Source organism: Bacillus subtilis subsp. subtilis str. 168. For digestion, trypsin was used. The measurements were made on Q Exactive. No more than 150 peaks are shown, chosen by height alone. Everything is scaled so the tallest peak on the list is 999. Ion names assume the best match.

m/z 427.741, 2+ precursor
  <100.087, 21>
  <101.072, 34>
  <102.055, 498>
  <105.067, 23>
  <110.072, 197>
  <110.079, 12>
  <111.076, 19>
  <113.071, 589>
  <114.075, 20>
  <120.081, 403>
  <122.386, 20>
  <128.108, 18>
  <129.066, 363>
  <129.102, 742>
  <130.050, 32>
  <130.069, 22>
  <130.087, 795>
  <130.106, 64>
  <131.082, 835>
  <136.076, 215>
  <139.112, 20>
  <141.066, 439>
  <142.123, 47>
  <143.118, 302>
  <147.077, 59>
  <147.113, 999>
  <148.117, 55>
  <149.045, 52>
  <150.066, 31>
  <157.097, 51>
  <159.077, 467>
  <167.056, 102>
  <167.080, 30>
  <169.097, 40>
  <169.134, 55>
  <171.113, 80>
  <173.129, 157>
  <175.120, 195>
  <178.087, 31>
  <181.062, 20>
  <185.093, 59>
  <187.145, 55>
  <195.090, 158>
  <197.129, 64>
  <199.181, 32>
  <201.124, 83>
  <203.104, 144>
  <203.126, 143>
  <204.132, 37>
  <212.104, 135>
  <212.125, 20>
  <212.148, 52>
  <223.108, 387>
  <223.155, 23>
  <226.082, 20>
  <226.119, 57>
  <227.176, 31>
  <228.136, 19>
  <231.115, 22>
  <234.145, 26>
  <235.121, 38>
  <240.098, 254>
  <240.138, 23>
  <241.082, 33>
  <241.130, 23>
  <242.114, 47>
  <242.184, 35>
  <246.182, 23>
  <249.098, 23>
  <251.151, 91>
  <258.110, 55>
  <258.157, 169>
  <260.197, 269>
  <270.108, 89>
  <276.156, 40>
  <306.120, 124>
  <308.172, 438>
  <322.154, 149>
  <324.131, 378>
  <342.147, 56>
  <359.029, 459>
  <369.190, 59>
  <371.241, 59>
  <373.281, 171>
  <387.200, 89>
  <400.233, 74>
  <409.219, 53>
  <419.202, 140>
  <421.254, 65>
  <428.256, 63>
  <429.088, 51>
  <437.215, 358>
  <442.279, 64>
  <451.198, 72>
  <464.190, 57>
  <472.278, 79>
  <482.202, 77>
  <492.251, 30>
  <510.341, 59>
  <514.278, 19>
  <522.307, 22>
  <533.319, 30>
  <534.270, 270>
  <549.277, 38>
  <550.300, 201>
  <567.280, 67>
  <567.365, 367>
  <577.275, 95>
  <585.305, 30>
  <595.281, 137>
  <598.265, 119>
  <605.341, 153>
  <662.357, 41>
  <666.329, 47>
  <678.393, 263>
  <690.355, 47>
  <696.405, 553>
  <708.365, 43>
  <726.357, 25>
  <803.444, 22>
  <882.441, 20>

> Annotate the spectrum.
147.113 → y1
260.197 → y2
373.281 → y3
510.341 → y4
567.365 → y5
696.405 → y6
159.077 → b2
482.202 → b5
595.281 → b6
708.365 → b7
129.102 → y1-H2O
130.087 → y1-NH3
242.184 → y2-H2O
678.393 → y6-H2O
141.066 → b2-H2O
270.108 → b3-H2O
464.190 → b5-H2O
577.275 → b6-H2O
690.355 → b7-H2O
131.082 → a2
306.120 → int EGH-H2O
308.172 → int GHL
324.131 → int EGH
421.254 → int GHLI
437.215 → int EGHL
102.055 → Imm-E
110.072 → Imm-H
111.076 → Imm-H M+1
148.117 → y1 M+1

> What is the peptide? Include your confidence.
GTEGHLIK
Confidence in the match: very high

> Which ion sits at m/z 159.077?
m/z 159.077 is identified as b2, representing the first 2 residues (GT), charge 1+.